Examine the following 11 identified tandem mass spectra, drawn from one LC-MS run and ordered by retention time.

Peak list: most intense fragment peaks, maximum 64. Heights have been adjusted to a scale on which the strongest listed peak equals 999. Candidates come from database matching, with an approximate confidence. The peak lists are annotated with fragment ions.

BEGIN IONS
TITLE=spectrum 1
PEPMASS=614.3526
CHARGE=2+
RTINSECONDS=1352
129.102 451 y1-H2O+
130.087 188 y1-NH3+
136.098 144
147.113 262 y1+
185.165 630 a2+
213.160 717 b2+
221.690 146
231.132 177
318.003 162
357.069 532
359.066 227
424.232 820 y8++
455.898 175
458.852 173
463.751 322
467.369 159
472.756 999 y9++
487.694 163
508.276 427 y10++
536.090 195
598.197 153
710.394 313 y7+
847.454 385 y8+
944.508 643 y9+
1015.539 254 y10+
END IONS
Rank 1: IVAPHGNHGVVK
Certainty: 90%
Error: +1.8 ppm
Intensity explained: 69%
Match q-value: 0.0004
Protein: 60S ribosomal protein L35a, putative (EHI_014110, B1N4V3)
Order not fixed by the main ion series: I1-V2, G6-V11

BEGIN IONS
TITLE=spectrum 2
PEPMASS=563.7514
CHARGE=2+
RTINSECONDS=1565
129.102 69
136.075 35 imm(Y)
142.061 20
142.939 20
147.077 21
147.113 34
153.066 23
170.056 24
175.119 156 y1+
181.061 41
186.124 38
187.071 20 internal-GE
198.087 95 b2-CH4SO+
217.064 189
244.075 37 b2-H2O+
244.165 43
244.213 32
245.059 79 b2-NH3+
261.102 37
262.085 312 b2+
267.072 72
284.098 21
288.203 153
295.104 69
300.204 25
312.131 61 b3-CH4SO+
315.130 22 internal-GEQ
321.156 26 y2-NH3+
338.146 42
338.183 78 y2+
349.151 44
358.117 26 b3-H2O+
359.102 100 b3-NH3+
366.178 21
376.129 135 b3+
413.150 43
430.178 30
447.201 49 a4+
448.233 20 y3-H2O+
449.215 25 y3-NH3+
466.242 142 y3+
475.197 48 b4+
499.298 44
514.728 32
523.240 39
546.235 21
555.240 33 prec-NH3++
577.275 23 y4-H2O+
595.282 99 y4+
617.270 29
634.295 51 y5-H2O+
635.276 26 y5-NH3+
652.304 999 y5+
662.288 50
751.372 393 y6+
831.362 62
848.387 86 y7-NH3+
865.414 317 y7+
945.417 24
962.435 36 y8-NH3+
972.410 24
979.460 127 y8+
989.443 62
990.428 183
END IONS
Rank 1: M[Oxidation]NNVGEQYR
Certainty: 99%
Error: +0.8 ppm
Intensity explained: 69%
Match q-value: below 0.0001
Order not fixed by the main ion series: none

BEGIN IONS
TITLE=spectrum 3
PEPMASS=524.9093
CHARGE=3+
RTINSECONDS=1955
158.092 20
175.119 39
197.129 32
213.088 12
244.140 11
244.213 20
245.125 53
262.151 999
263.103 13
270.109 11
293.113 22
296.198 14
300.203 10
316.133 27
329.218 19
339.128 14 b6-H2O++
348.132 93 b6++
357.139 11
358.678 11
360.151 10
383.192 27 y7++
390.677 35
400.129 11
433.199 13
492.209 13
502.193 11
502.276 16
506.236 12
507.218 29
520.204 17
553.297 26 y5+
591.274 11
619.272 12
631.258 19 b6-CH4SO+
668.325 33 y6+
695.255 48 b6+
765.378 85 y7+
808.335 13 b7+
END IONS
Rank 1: TGHHM[Oxidation]DIPDGSYVK
Certainty: 90%
Error: +1.4 ppm
Intensity explained: 19%
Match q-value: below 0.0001
Protein: Nucleoplasmin-like domain-containing protein (EHI_178460, C4LUR2)
Order not fixed by the main ion series: T1-D6, G10-K14

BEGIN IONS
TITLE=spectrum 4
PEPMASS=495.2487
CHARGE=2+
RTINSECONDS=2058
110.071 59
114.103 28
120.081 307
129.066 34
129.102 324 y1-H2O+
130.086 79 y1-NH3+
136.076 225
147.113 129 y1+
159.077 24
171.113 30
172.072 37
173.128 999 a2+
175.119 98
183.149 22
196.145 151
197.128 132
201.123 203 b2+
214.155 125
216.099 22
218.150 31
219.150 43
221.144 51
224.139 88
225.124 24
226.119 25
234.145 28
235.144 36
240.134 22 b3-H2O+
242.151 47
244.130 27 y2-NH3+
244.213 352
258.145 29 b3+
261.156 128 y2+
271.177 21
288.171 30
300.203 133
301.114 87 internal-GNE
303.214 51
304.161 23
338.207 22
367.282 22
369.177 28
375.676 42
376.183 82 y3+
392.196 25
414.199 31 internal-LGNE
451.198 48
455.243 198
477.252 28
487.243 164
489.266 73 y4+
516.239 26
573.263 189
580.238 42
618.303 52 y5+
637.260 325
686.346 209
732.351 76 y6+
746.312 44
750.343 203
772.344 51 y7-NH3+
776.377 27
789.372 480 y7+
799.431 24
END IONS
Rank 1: SLGNELDNK
Certainty: 99%
Error: +0.3 ppm
Intensity explained: 42%
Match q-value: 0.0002
Protein: RBR-type E3 ubiquitin transferase (EHI_096780, C4LWI8)
Order not fixed by the main ion series: S1-L2
Probably co-isolated: QLLGEM[Oxidation]ER/2 at m/z 496.25, with y1+ 175.119, b2+ 242.151, y2+ 304.161, y3+ 451.198, y4+ 580.238, y5+ 637.260, y6+ 750.343

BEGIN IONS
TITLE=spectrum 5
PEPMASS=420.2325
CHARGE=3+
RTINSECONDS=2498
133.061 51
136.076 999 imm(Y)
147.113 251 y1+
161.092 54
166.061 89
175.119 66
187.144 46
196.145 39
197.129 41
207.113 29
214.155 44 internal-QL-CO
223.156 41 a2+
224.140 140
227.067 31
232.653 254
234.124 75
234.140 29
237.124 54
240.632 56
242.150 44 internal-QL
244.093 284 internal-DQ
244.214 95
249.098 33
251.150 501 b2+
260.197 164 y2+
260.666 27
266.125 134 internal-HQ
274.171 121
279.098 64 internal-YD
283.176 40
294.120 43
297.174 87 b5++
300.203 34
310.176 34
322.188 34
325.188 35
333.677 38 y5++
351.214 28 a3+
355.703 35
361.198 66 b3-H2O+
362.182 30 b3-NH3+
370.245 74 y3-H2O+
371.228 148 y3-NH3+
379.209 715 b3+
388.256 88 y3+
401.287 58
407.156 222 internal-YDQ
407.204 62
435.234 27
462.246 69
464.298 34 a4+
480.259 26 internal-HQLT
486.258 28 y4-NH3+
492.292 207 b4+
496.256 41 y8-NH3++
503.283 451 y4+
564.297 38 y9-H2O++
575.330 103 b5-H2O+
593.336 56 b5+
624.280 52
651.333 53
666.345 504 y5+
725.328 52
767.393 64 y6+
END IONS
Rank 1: IHQLTYDQIK
Certainty: 99%
Error: +3.1 ppm
Intensity explained: 74%
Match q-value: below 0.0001
Protein: pyruvate dehydrogenase (NADP(+)) (EHI_051060, C4LTX6)
Order not fixed by the main ion series: I1-H2

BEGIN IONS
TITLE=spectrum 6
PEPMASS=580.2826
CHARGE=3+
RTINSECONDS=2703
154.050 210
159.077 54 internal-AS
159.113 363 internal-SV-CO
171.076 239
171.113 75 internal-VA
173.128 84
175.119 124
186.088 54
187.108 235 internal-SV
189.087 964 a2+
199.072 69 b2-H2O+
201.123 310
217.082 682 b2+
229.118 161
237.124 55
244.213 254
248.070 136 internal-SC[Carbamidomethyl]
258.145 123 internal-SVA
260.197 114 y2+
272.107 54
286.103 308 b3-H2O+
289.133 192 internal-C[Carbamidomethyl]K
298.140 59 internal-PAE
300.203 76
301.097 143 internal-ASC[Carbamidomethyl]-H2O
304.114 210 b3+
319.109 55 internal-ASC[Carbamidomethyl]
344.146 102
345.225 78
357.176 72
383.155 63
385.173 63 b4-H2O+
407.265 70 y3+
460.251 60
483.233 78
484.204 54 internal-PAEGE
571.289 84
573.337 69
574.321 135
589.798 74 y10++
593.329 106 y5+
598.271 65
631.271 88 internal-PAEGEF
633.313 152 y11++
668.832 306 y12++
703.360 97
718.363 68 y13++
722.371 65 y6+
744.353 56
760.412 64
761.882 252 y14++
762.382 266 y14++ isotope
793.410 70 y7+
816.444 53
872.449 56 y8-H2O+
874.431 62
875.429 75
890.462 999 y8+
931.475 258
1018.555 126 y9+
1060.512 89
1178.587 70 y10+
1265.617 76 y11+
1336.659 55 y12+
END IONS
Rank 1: SESVASC[Carbamidomethyl]KPAEGEFLK
Certainty: 99%
Error: +0.9 ppm
Intensity explained: 68%
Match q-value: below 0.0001
Protein: Serine/threonine-protein phosphatase (EHI_199120, C4LWV7)
Order not fixed by the main ion series: S1-E2, G12-E13, L15-K16

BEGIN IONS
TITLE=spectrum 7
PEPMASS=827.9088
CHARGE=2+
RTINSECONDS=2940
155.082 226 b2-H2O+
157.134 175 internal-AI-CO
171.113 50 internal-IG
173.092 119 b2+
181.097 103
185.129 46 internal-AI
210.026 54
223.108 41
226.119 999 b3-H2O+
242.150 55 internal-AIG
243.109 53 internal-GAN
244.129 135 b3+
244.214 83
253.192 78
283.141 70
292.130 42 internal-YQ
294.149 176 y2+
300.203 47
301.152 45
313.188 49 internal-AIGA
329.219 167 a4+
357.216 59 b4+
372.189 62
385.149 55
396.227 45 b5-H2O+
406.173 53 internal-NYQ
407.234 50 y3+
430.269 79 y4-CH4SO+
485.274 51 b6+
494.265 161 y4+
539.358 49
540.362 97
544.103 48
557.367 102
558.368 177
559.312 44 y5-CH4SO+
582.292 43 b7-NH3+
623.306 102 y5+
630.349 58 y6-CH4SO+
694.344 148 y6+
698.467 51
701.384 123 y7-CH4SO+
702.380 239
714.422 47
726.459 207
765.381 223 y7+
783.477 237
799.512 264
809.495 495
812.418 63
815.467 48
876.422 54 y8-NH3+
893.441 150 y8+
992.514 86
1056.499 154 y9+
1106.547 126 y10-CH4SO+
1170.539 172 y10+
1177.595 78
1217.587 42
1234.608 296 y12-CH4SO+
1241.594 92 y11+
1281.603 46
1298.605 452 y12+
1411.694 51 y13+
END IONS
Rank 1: ATAIGANYQAAESIM[Oxidation]K
Certainty: 99%
Error: -0.1 ppm
Intensity explained: 63%
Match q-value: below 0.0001
Order not fixed by the main ion series: A1-T2, M15-K16

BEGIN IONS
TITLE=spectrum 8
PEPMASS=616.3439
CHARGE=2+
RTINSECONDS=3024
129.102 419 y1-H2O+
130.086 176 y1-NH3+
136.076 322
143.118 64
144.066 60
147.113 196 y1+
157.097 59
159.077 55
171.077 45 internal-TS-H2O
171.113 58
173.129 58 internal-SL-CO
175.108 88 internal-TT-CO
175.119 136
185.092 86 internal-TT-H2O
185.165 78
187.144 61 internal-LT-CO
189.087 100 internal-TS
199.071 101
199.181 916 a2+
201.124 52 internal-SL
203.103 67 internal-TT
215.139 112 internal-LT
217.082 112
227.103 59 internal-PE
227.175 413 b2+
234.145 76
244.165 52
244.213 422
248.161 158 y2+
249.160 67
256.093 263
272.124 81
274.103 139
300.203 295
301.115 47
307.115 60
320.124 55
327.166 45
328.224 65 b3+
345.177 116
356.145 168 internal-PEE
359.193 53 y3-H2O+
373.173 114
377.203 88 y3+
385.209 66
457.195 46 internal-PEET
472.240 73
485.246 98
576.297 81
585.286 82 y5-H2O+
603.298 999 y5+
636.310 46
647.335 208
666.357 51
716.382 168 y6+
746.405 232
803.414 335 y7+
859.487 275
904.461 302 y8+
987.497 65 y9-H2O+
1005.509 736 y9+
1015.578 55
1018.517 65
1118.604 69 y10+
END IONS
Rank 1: LLTTSLPEETK
Certainty: 99%
Error: +2.0 ppm
Intensity explained: 60%
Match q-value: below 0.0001
Protein: WW domain-containing protein (EHI_069220, C4LWL0)
Order not fixed by the main ion series: P7-E8

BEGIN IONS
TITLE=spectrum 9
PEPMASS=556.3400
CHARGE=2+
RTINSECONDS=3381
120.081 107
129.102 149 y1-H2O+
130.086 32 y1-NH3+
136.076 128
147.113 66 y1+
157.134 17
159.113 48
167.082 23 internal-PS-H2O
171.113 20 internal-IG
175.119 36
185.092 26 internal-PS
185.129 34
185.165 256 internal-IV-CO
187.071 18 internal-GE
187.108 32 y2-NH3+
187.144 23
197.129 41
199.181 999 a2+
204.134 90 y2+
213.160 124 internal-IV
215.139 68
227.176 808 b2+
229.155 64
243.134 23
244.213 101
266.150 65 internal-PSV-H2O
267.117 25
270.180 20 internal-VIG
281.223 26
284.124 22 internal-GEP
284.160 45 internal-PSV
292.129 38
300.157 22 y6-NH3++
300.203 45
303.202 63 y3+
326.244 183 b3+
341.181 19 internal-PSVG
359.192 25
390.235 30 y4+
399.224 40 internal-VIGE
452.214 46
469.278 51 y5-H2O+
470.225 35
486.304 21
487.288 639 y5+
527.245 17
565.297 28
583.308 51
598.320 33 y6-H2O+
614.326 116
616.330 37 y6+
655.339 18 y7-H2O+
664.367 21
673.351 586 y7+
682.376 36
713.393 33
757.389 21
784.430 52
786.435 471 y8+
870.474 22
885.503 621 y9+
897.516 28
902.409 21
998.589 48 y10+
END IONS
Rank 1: IIVIGEPSVGK
Certainty: 99%
Error: +0.5 ppm
Intensity explained: 80%
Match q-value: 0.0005
Protein: Ras-related protein Rab (EHI_177520, A0A8U0WPU0)
Order not fixed by the main ion series: none

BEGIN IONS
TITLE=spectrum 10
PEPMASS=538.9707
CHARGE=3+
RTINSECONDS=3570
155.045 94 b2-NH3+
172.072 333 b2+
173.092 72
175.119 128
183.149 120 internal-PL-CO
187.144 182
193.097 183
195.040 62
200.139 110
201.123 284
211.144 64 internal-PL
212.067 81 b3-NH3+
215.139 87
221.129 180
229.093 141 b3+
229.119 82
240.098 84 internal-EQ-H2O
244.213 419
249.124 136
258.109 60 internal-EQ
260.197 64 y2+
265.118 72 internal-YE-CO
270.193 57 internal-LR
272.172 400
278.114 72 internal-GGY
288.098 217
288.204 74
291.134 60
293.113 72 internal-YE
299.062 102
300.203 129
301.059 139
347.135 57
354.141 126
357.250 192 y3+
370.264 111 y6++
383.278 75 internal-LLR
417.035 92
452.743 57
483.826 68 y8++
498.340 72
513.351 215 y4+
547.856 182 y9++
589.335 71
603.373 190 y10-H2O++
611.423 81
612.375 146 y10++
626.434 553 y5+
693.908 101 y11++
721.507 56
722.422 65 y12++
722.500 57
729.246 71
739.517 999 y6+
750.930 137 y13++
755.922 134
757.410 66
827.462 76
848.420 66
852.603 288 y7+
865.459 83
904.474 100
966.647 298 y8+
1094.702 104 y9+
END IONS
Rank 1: NGGYEQNILLRPLK
Certainty: 99%
Error: +0.8 ppm
Intensity explained: 54%
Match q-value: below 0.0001
Order not fixed by the main ion series: L13-K14

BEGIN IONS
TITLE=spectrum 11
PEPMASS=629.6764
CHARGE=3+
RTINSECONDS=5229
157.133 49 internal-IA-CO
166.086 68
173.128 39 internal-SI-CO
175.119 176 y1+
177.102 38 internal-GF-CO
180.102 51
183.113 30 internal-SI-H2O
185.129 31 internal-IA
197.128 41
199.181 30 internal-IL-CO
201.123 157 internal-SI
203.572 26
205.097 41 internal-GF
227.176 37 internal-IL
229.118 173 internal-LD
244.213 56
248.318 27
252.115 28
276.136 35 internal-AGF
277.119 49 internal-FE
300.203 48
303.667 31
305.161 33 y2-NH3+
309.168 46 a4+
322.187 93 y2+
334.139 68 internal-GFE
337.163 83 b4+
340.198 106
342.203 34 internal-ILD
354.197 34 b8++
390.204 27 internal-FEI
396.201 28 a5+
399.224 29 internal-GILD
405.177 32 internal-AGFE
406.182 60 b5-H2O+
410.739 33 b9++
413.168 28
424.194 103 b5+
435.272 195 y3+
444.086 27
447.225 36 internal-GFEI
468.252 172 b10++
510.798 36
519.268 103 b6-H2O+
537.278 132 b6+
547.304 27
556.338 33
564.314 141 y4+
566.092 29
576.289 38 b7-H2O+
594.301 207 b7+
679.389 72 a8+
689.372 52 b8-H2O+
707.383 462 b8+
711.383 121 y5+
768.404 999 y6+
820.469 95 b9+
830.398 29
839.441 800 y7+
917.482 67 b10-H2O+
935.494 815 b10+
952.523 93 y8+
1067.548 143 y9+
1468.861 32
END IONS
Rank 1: AGAHSIGILDIAGFEIFR
Certainty: 99%
Error: +1.2 ppm
Intensity explained: 90%
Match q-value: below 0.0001
Protein: Myosin heavy chain (EHI_110180, C4LU72)
Order not fixed by the main ion series: A1-H4

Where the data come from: Sample from Entamoeba histolytica HM-1:IMSS. Proteolysis: trypsin. What were the spectra measured on? Orbitrap Fusion Lumos.